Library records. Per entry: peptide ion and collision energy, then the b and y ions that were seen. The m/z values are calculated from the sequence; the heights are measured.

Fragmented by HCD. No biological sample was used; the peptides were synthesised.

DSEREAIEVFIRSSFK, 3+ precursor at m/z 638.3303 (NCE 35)
147.113 52% y1;
203.066 6% b2;
294.181 12% y2;
309.130 3% b5^2;
344.648 18% b6^2;
381.213 3% y3;
401.190 6% b7^2;
442.753 24% y7^2;
465.712 12% b8^2;
468.245 9% y4;
488.210 6% b4;
492.287 36% y8^2;
556.809 12% y9^2;
613.351 3% y10^2;
617.253 15% b5;
624.346 21% y5;
688.290 88% b6;
713.390 3% y12^2;
723.373 15% b12^2;
737.430 42% y6;
766.889 6% b13^2;
791.441 3% y13^2;
801.374 70% b7;
810.405 45% b14^2;
855.962 3% y14^2;
883.939 55% b15^2;
884.499 100% y7;
930.416 100% b8;
983.567 33% y8;
1029.485 21% b9;
1112.610 21% y9;
1176.553 6% b10

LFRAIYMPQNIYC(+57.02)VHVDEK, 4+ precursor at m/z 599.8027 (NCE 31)
147.113 13% y1;
261.160 1% b2;
276.155 37% y2;
314.158 3% y5^2;
382.726 3% b6^2;
391.182 16% y3;
417.261 5% b3;
443.708 4% y7^2;
448.247 1% b7^2;
488.298 7% b4;
490.251 11% y4;
496.773 2% b8^2;
501.242 48% y12^3;
525.240 12% y8^2;
581.782 7% y9^2;
601.382 27% b5;
627.310 23% y5;
638.803 12% y10^2;
669.343 1% b16^3;
702.832 4% y11^2;
726.378 11% y6;
751.359 44% y12^2;
764.445 100% b6;
886.409 20% y7;
895.486 71% b7;
992.539 2% b8;
1049.472 29% y8;
1162.556 4% y9;
1276.599 13% y10

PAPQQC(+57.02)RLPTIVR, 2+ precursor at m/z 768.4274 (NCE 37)
169.097 25% b2;
175.119 100% y1;
274.187 13% y2;
575.295 6% b10^2;
585.372 46% y5;
631.837 6% b11^2;
684.382 47% y11^2;
698.456 23% y6;
719.901 20% y12^2;
838.399 11% b7;
951.483 6% b8;
1361.736 17% b12

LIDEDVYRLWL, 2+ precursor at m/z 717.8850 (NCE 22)
132.102 6% y1;
227.175 40% b2;
318.181 32% y2;
342.202 11% b3;
431.265 8% y3;
471.245 9% b4;
502.756 12% b8^2;
559.298 18% b9^2;
586.272 10% b5;
587.366 17% y4;
604.801 2% y9^2;
652.338 70% b10^2;
661.343 6% y10^2;
685.340 15% b6;
750.430 38% y5;
848.404 5% b7;
849.498 16% y6;
964.525 23% y7;
1004.505 23% b8;
1093.568 16% y8;
1117.589 75% b9;
1208.595 100% y9;
1303.668 8% b10;
1321.679 4% y10

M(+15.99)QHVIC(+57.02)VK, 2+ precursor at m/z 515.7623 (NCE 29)
147.113 66% y1;
246.181 21% y2;
276.101 34% b2;
378.215 68% y6^2;
393.175 13% b6^2;
406.212 45% y3;
413.160 26% b3;
512.229 29% b4;
519.296 61% y4;
618.364 55% y5;
625.313 37% b5;
755.423 100% y6;
785.343 26% b6;
883.482 13% y7;
884.412 18% b7

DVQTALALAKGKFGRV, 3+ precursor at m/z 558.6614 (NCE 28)
118.086 1% y1;
215.103 37% b2;
331.209 1% y3;
343.161 14% b3;
396.248 2% y7^2;
431.767 5% y8^2;
444.209 6% b4;
478.277 5% y4;
488.309 8% y9^2;
515.246 2% b5;
523.827 22% y10^2;
580.369 32% y11^2;
606.372 1% y5;
615.888 40% y12^2;
663.394 9% y6;
666.411 100% y13^2;
730.441 94% y14^2;
791.489 3% y7;
862.526 3% y8;
975.610 1% y9;
1046.647 1% y10

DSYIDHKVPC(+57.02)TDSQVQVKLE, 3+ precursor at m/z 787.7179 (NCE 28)
148.060 43% y1;
203.066 14% b2;
261.145 71% y2;
366.130 29% b3;
389.239 100% y3;
488.308 29% y4;
608.277 14% b10^2;
616.366 21% y5;
658.801 14% b11^2;
702.345 79% y12^2;
715.435 36% y6;
716.314 50% b12^2;
823.859 93% b14^2;
859.394 50% b7;
873.394 79% b15^2;
884.457 43% y15^2;
930.525 21% y8;
937.423 100% b16^2;
941.970 29% y16^2;
958.463 93% b8;
986.957 71% b17^2;
1051.005 21% b18^2